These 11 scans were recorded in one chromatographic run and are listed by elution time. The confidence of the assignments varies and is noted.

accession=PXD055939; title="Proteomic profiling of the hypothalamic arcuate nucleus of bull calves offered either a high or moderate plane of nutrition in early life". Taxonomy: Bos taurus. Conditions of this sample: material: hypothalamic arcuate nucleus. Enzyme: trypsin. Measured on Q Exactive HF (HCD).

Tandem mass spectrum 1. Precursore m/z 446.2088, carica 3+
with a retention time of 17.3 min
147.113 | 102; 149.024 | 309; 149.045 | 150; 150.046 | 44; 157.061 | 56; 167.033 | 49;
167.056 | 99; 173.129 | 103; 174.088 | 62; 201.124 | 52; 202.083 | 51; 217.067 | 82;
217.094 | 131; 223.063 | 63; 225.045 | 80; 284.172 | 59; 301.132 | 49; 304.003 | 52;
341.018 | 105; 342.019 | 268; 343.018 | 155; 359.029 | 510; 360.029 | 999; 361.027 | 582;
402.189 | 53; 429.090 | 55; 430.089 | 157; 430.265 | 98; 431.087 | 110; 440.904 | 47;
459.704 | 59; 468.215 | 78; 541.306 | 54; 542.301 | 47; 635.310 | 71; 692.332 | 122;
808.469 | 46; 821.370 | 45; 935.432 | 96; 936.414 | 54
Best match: NSSINEGSTYHK
Probability: 0.90
Could also be: none close
Protein: Protein phosphatase 1 regulatory subunit (PPP1R12A, A0A3Q1MLL6)
Order taken from the database: N1-S2, S3-I4, S8-Y10
Fragment ions:
147.113 | 102 y1; 149.024 | 309 ?; 149.045 | 150 ?; 150.046 | 44 ?; 157.061 | 56 ?; 167.033 | 49 ?;
167.056 | 99 ?; 173.129 | 103 ?; 174.088 | 62 a2; 201.124 | 52 ?; 202.083 | 51 b2; 217.067 | 82 ?;
217.094 | 131 ?; 223.063 | 63 ?; 225.045 | 80 ?; 284.172 | 59 y2; 301.132 | 49 ?; 304.003 | 52 ?;
341.018 | 105 ?; 342.019 | 268 ?; 343.018 | 155 ?; 359.029 | 510 ?; 360.029 | 999 ?; 361.027 | 582 ?;
402.189 | 53 y7-H2O²⁺; 429.090 | 55 ?; 430.089 | 157 ?; 430.265 | 98 ?; 431.087 | 110 ?; 440.904 | 47 ?;
459.704 | 59 y8-NH3²⁺; 468.215 | 78 y8²⁺; 541.306 | 54 ?; 542.301 | 47 ?; 635.310 | 71 y5; 692.332 | 122 y6;
808.469 | 46 ?; 821.370 | 45 y7; 935.432 | 96 y8; 936.414 | 54 ?

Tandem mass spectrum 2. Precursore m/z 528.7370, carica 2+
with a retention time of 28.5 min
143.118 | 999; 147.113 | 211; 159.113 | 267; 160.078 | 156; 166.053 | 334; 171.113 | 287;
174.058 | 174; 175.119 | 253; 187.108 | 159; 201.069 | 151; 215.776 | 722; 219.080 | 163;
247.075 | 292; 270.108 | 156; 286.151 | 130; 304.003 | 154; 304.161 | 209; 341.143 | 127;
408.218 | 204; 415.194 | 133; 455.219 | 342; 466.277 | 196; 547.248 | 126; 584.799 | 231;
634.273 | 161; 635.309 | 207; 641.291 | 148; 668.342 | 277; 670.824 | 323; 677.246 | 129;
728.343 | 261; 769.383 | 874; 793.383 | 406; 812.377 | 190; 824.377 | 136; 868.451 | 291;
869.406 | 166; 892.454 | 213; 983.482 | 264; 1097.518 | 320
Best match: MTAETDFNK
Probability: 0.90
Could also be: none close
Protein: SRC kinase signaling inhibitor 1 (SRCIN1, F1N6S8)
Order taken from the database: M1-T2, A3-D6, F7-N8
Fragment ions:
143.118 | 999 ?; 147.113 | 211 y1; 159.113 | 267 ?; 160.078 | 156 ?; 166.053 | 334 ?; 171.113 | 287 ?;
174.058 | 174 ?; 175.119 | 253 ?; 187.108 | 159 ?; 201.069 | 151 ?; 215.776 | 722 ?; 219.080 | 163 ?;
247.075 | 292 ?; 270.108 | 156 ?; 286.151 | 130 ?; 304.003 | 154 ?; 304.161 | 209 ?; 341.143 | 127 ?;
408.218 | 204 y3; 415.194 | 133 ?; 455.219 | 342 ?; 466.277 | 196 ?; 547.248 | 126 ?; 584.799 | 231 ?;
634.273 | 161 ?; 635.309 | 207 ?; 641.291 | 148 ?; 668.342 | 277 ?; 670.824 | 323 ?; 677.246 | 129 ?;
728.343 | 261 ?; 769.383 | 874 ?; 793.383 | 406 ?; 812.377 | 190 ?; 824.377 | 136 y7; 868.451 | 291 ?;
869.406 | 166 ?; 892.454 | 213 ?; 983.482 | 264 ?; 1097.518 | 320 ?
Probable second peptide in the scan: MDATANDVTSDRYK (3+, m/z 529.58): b2 247.075, y3 466.277, y6 769.383, y7 868.451, y8 983.482, y9 1097.518

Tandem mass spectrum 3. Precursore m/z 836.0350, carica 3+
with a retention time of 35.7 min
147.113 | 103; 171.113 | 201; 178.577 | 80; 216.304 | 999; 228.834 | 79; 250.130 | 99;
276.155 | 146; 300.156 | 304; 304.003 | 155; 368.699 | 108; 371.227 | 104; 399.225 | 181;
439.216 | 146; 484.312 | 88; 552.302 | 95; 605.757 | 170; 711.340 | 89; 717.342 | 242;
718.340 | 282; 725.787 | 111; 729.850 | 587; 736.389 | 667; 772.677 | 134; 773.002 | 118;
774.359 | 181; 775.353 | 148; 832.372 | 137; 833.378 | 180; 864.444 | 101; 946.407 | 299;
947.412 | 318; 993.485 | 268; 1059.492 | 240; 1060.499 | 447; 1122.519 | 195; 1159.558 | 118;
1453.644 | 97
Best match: SSPPGNAGSDGNAGNTEEQPSLYEK
Probability: 0.90
Could also be: none close
Protein: Novel acetylcholine receptor chaperone (TMEM35A, Q5E9T5)
Order taken from the database: S1-T16, P20-S21
Fragment ions:
147.113 | 103 y1; 171.113 | 201 ?; 178.577 | 80 ?; 216.304 | 999 ?; 228.834 | 79 ?; 250.130 | 99 ?;
276.155 | 146 y2; 300.156 | 304 ?; 304.003 | 155 ?; 368.699 | 108 y6²⁺; 371.227 | 104 ?; 399.225 | 181 ?;
439.216 | 146 y3; 484.312 | 88 ?; 552.302 | 95 y4; 605.757 | 170 ?; 711.340 | 89 ?; 717.342 | 242 ?;
718.340 | 282 ?; 725.787 | 111 ?; 729.850 | 587 ?; 736.389 | 667 y6; 772.677 | 134 ?; 773.002 | 118 ?;
774.359 | 181 ?; 775.353 | 148 ?; 832.372 | 137 ?; 833.378 | 180 ?; 864.444 | 101 y7; 946.407 | 299 ?;
947.412 | 318 ?; 993.485 | 268 y8; 1059.492 | 240 ?; 1060.499 | 447 ?; 1122.519 | 195 y9; 1159.558 | 118 ?;
1453.644 | 97 ?

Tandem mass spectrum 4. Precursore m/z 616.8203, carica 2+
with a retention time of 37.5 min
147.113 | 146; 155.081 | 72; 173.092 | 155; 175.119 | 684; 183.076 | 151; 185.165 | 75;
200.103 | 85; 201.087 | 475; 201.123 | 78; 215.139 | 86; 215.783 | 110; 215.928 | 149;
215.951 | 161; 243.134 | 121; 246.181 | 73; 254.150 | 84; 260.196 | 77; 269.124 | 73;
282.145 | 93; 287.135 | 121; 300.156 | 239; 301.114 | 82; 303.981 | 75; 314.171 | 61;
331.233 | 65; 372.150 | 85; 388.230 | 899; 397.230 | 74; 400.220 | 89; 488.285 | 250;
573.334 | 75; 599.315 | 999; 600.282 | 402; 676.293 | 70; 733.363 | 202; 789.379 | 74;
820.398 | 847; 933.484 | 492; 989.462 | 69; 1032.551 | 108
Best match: EAVLSC[+57.0215]NQALK
Probability: 0.99
Could also be: none close
Protein: Superkiller complex protein 3 (SKIC3, A0A3Q1M8Y4)
Order taken from the database: E1-A2, N7-Q8
Fragment ions:
147.113 | 146 y1; 155.081 | 72 ?; 173.092 | 155 a2; 175.119 | 684 ?; 183.076 | 151 b2-H2O; 185.165 | 75 ?;
200.103 | 85 ?; 201.087 | 475 b2; 201.123 | 78 ?; 215.139 | 86 ?; 215.783 | 110 ?; 215.928 | 149 ?;
215.951 | 161 ?; 243.134 | 121 ?; 246.181 | 73 ?; 254.150 | 84 ?; 260.196 | 77 y2; 269.124 | 73 ?;
282.145 | 93 b3-H2O; 287.135 | 121 ?; 300.156 | 239 b3; 301.114 | 82 ?; 303.981 | 75 ?; 314.171 | 61 ?;
331.233 | 65 y3; 372.150 | 85 ?; 388.230 | 899 ?; 397.230 | 74 ?; 400.220 | 89 ?; 488.285 | 250 ?;
573.334 | 75 y5; 599.315 | 999 ?; 600.282 | 402 ?; 676.293 | 70 ?; 733.363 | 202 y6; 789.379 | 74 ?;
820.398 | 847 y7; 933.484 | 492 y8; 989.462 | 69 ?; 1032.551 | 108 y9

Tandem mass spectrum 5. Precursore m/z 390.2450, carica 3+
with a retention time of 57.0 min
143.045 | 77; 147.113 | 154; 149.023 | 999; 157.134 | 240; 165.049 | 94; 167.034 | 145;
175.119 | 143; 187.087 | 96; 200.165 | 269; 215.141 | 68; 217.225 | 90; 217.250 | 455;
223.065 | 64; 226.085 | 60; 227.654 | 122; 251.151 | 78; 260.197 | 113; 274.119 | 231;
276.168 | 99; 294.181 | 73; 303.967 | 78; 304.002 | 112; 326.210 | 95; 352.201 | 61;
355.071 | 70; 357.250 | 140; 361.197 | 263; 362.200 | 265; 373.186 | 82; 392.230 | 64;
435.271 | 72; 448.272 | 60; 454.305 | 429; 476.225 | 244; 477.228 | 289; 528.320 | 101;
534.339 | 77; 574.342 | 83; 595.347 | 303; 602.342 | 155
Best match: LTHLHLPPLK
Probability: 0.99
Could also be: none close
Protein: CACN subunit beta associated regulatory protein (CBARP, E1BI93)
Order taken from the database: L4-H5
Fragment ions:
143.045 | 77 ?; 147.113 | 154 y1; 149.023 | 999 ?; 157.134 | 240 ?; 165.049 | 94 ?; 167.034 | 145 ?;
175.119 | 143 ?; 187.087 | 96 ?; 200.165 | 269 ?; 215.141 | 68 b2; 217.225 | 90 ?; 217.250 | 455 ?;
223.065 | 64 ?; 226.085 | 60 ?; 227.654 | 122 y4²⁺; 251.151 | 78 ?; 260.197 | 113 y2; 274.119 | 231 ?;
276.168 | 99 ?; 294.181 | 73 ?; 303.967 | 78 ?; 304.002 | 112 ?; 326.210 | 95 ?; 352.201 | 61 b3;
355.071 | 70 ?; 357.250 | 140 y3; 361.197 | 263 ?; 362.200 | 265 ?; 373.186 | 82 ?; 392.230 | 64 ?;
435.271 | 72 ?; 448.272 | 60 ?; 454.305 | 429 y4; 476.225 | 244 ?; 477.228 | 289 ?; 528.320 | 101 y9²⁺;
534.339 | 77 ?; 574.342 | 83 a5; 595.347 | 303 ?; 602.342 | 155 b5

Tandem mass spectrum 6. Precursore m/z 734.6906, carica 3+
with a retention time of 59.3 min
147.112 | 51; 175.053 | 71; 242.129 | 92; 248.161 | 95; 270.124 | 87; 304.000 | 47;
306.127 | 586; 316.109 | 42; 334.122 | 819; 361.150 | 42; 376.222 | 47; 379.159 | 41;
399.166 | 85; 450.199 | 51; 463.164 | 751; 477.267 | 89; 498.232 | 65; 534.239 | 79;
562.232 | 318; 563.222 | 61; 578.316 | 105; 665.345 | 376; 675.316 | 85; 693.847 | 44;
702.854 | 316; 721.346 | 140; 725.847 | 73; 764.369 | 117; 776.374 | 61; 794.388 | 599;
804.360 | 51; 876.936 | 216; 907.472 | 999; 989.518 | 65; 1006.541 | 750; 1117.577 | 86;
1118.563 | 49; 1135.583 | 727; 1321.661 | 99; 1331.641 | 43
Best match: YSQAPTLPSGAHLDPYGAGSGR
Probability: 0.60
Could also be: other 0.40
Fragment ions:
147.112 | 51 ?; 175.053 | 71 ?; 242.129 | 92 ?; 248.161 | 95 ?; 270.124 | 87 ?; 304.000 | 47 ?;
306.127 | 586 ?; 316.109 | 42 ?; 334.122 | 819 ?; 361.150 | 42 b3-H2O; 376.222 | 47 ?; 379.159 | 41 b3;
399.166 | 85 ?; 450.199 | 51 b4; 463.164 | 751 ?; 477.267 | 89 ?; 498.232 | 65 ?; 534.239 | 79 ?;
562.232 | 318 ?; 563.222 | 61 ?; 578.316 | 105 ?; 665.345 | 376 ?; 675.316 | 85 ?; 693.847 | 44 ?;
702.854 | 316 ?; 721.346 | 140 y15²⁺; 725.847 | 73 ?; 764.369 | 117 y8; 776.374 | 61 ?; 794.388 | 599 ?;
804.360 | 51 ?; 876.936 | 216 y18²⁺; 907.472 | 999 ?; 989.518 | 65 ?; 1006.541 | 750 ?; 1117.577 | 86 ?;
1118.563 | 49 ?; 1135.583 | 727 ?; 1321.661 | 99 ?; 1331.641 | 43 ?
Probable second peptide in the scan: M[+15.9949]WEVLESTTQTK (2+, m/z 734.85): y1 147.112, y2 248.161, b2 334.122, y3 376.222, b3 463.164, y4 477.267, b4 562.232, y5 578.316, y6 665.345, b5 675.316, y7 794.388, b6 804.360, y8 907.472, y9 1006.541, y10 1135.583, y11 1321.661

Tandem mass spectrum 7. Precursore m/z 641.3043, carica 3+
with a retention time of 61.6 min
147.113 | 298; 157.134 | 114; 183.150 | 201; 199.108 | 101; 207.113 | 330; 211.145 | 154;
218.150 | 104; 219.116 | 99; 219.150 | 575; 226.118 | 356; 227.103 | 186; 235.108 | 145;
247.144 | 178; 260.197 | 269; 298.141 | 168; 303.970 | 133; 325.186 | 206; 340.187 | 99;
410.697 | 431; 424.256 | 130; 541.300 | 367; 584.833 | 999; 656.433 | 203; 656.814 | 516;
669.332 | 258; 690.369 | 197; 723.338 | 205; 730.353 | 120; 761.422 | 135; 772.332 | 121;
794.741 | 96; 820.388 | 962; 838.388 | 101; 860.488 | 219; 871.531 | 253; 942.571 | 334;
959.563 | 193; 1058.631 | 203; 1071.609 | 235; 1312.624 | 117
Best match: FVTDFPGSETYHPPEAK
Probability: 0.90
Could also be: none close
Order taken from the database: F1-V2, T3-D4, P6-H12, P13-E15
Fragment ions:
147.113 | 298 y1; 157.134 | 114 ?; 183.150 | 201 ?; 199.108 | 101 ?; 207.113 | 330 ?; 211.145 | 154 ?;
218.150 | 104 y2; 219.116 | 99 ?; 219.150 | 575 a2; 226.118 | 356 ?; 227.103 | 186 ?; 235.108 | 145 ?;
247.144 | 178 b2; 260.197 | 269 ?; 298.141 | 168 internal-PEA; 303.970 | 133 ?; 325.186 | 206 ?; 340.187 | 99 ?;
410.697 | 431 ?; 424.256 | 130 ?; 541.300 | 367 y5; 584.833 | 999 ?; 656.433 | 203 ?; 656.814 | 516 y12²⁺;
669.332 | 258 ?; 690.369 | 197 ?; 723.338 | 205 ?; 730.353 | 120 y13²⁺; 761.422 | 135 ?; 772.332 | 121 ?;
794.741 | 96 ?; 820.388 | 962 ?; 838.388 | 101 y15²⁺; 860.488 | 219 ?; 871.531 | 253 ?; 942.571 | 334 ?;
959.563 | 193 ?; 1058.631 | 203 ?; 1071.609 | 235 ?; 1312.624 | 117 y12
Probable second peptide in the scan: LPEASQSPLVLK (2+, m/z 641.38): b2 211.145, y2 260.197, b3 340.187, y6 656.433, y8 871.531, y9 942.571, y10 1071.609

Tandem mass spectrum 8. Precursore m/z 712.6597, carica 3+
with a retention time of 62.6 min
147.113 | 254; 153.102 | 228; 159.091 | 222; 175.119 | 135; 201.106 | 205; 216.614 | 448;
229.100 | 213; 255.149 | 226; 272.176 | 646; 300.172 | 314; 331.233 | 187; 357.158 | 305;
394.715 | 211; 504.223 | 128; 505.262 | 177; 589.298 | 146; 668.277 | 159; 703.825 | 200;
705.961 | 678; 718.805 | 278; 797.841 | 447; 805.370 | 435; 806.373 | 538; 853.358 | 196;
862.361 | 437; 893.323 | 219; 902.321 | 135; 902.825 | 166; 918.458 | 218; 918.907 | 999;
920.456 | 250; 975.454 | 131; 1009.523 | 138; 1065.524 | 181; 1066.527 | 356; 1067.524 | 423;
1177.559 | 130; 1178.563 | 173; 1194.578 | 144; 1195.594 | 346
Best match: WLLEGTPSSASEGDEDMRR
Probability: 0.90
Could also be: none close
Protein: Paralemmin-1 (PALM, F1N3Q4)
Order taken from the database: G5-T6, P7-S11, E12-R18
Fragment ions:
147.113 | 254 ?; 153.102 | 228 ?; 159.091 | 222 imm W; 175.119 | 135 y1; 201.106 | 205 ?; 216.614 | 448 ?;
229.100 | 213 ?; 255.149 | 226 ?; 272.176 | 646 a2; 300.172 | 314 b2; 331.233 | 187 ?; 357.158 | 305 ?;
394.715 | 211 ?; 504.223 | 128 y8²⁺; 505.262 | 177 ?; 589.298 | 146 ?; 668.277 | 159 ?; 703.825 | 200 ?;
705.961 | 678 ?; 718.805 | 278 y13²⁺; 797.841 | 447 y15²⁺; 805.370 | 435 ?; 806.373 | 538 ?; 853.358 | 196 y16-H2O²⁺;
862.361 | 437 y16²⁺; 893.323 | 219 ?; 902.321 | 135 ?; 902.825 | 166 ?; 918.458 | 218 ?; 918.907 | 999 y17²⁺;
920.456 | 250 ?; 975.454 | 131 y18²⁺; 1009.523 | 138 ?; 1065.524 | 181 ?; 1066.527 | 356 ?; 1067.524 | 423 ?;
1177.559 | 130 ?; 1178.563 | 173 ?; 1194.578 | 144 ?; 1195.594 | 346 ?

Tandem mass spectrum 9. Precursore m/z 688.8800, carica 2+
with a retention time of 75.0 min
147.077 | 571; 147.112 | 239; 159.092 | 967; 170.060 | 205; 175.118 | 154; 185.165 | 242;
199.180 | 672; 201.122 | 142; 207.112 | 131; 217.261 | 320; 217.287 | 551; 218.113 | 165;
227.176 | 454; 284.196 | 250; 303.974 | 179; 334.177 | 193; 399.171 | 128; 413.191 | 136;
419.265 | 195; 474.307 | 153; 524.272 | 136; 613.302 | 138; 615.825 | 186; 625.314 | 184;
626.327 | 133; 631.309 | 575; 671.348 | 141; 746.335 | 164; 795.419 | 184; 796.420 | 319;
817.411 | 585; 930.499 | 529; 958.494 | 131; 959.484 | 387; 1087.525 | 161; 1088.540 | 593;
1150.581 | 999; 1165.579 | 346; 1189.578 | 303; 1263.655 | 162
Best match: ILGYLNNDVLSR
Probability: 0.99
Could also be: none close
Protein: Transporter (SLC6A17, F1N1Q2)
Order taken from the database: N6-D8, V9-S11
Fragment ions:
147.077 | 571 ?; 147.112 | 239 ?; 159.092 | 967 ?; 170.060 | 205 ?; 175.118 | 154 y1; 185.165 | 242 ?;
199.180 | 672 a2; 201.122 | 142 ?; 207.112 | 131 ?; 217.261 | 320 ?; 217.287 | 551 ?; 218.113 | 165 ?;
227.176 | 454 b2; 284.196 | 250 b3; 303.974 | 179 ?; 334.177 | 193 internal-LGY; 399.171 | 128 ?; 413.191 | 136 ?;
419.265 | 195 ?; 474.307 | 153 y4; 524.272 | 136 ?; 613.302 | 138 ?; 615.825 | 186 ?; 625.314 | 184 ?;
626.327 | 133 ?; 631.309 | 575 ?; 671.348 | 141 ?; 746.335 | 164 ?; 795.419 | 184 ?; 796.420 | 319 ?;
817.411 | 585 y7; 930.499 | 529 y8; 958.494 | 131 ?; 959.484 | 387 ?; 1087.525 | 161 ?; 1088.540 | 593 ?;
1150.581 | 999 y10; 1165.579 | 346 ?; 1189.578 | 303 ?; 1263.655 | 162 y11
Probable second peptide in the scan: WTEYGLTFTEK (2+, m/z 687.83): y1 147.112, y4 524.272, y5 625.314, y7 795.419, y9 1087.525

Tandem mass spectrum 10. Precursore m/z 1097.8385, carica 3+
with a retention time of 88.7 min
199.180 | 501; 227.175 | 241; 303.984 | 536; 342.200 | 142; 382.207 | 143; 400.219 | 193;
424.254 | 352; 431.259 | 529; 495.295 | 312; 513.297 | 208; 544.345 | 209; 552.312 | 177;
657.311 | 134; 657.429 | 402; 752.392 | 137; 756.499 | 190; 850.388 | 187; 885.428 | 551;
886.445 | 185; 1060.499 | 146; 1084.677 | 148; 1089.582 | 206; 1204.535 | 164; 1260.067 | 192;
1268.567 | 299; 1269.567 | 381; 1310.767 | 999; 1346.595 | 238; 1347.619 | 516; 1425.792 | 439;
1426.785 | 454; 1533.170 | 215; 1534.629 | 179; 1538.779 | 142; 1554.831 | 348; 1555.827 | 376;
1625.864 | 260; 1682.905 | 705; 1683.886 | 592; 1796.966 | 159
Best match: IIDEEGVESINDMFHENAM[+15.9949]LQTENNNLR
Probability: 0.85
Could also be: other 0.15
Protein: Kinesin-like protein KIF21A (KIF21A, A0AAA9S5G5)
Order taken from the database: S9-F14, H15-R28
Fragment ions:
199.180 | 501 a2; 227.175 | 241 b2; 303.984 | 536 ?; 342.200 | 142 b3; 382.207 | 143 ?; 400.219 | 193 ?;
424.254 | 352 ?; 431.259 | 529 ?; 495.295 | 312 ?; 513.297 | 208 ?; 544.345 | 209 ?; 552.312 | 177 ?;
657.311 | 134 b6; 657.429 | 402 ?; 752.392 | 137 ?; 756.499 | 190 ?; 850.388 | 187 y14²⁺; 885.428 | 551 b8;
886.445 | 185 ?; 1060.499 | 146 ?; 1084.677 | 148 ?; 1089.582 | 206 ?; 1204.535 | 164 ?; 1260.067 | 192 y21-NH3²⁺;
1268.567 | 299 y21²⁺; 1269.567 | 381 ?; 1310.767 | 999 ?; 1346.595 | 238 y23²⁺; 1347.619 | 516 ?; 1425.792 | 439 ?;
1426.785 | 454 ?; 1533.170 | 215 y26²⁺; 1534.629 | 179 ?; 1538.779 | 142 ?; 1554.831 | 348 ?; 1555.827 | 376 ?;
1625.864 | 260 ?; 1682.905 | 705 ?; 1683.886 | 592 ?; 1796.966 | 159 ?

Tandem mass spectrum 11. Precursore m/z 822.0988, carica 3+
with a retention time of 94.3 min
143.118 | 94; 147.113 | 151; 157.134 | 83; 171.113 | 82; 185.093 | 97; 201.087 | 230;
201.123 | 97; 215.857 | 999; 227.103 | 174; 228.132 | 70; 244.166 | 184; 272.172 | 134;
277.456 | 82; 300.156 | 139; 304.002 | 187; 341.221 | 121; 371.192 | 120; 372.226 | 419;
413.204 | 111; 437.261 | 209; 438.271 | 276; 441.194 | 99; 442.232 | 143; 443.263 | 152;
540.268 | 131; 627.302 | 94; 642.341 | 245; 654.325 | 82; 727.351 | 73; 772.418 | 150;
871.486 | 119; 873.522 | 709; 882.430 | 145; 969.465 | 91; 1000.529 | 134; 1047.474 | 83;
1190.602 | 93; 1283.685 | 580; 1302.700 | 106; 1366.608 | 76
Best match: AEVAAPDVEVSLPSVEVDTLAPGAK
Probability: 0.99
Could also be: none close
Protein: AHNAK nucleoprotein 2 (AHNAK2, A0A3Q1MK97)
Order taken from the database: A1-E2, P6-E9, V10-L12, P13-V15, D18-L20, P22-A24
Fragment ions:
143.118 | 94 ?; 147.113 | 151 y1; 157.134 | 83 ?; 171.113 | 82 ?; 185.093 | 97 ?; 201.087 | 230 b2;
201.123 | 97 y2-NH3; 215.857 | 999 ?; 227.103 | 174 ?; 228.132 | 70 ?; 244.166 | 184 ?; 272.172 | 134 ?;
277.456 | 82 ?; 300.156 | 139 b3; 304.002 | 187 ?; 341.221 | 121 ?; 371.192 | 120 b4; 372.226 | 419 y4;
413.204 | 111 internal-PSVE; 437.261 | 209 ?; 438.271 | 276 ?; 441.194 | 99 ?; 442.232 | 143 b5; 443.263 | 152 y5;
540.268 | 131 internal-PDVEV; 627.302 | 94 internal-PDVEVS; 642.341 | 245 y13²⁺; 654.325 | 82 ?; 727.351 | 73 ?; 772.418 | 150 y8;
871.486 | 119 y9; 873.522 | 709 ?; 882.430 | 145 b9; 969.465 | 91 ?; 1000.529 | 134 y10; 1047.474 | 83 ?;
1190.602 | 93 ?; 1283.685 | 580 y13; 1302.700 | 106 ?; 1366.608 | 76 ?